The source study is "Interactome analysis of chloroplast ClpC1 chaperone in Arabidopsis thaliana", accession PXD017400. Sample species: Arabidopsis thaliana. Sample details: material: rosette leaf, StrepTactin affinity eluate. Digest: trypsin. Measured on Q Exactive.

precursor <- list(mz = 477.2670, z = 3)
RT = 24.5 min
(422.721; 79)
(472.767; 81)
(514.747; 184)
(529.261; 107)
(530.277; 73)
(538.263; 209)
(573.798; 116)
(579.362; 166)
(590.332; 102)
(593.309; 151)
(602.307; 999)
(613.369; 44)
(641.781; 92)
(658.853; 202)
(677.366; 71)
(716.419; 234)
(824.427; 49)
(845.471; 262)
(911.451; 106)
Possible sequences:
1. LIGSDVEHYIRK, secure
PTMs: none
Molecular formula: C64H104N18O19
Calculated monoisotopic mass: 1428.7725 Da
Precursor error: +4.6 ppm
Share of listed intensity explained: 69%
Cleavages seen: 8 of 11
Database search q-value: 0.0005
Order not shown by the fragments: Y9-K12
Labelled peaks: y4 = 579.362, y5 = 716.419, y6 = 845.471, y7^2 = 472.767, y8^2 = 530.277, y9^2 = 573.798, y10^2 = 602.307, y11^2 = 658.853, y10-18^2 = 593.309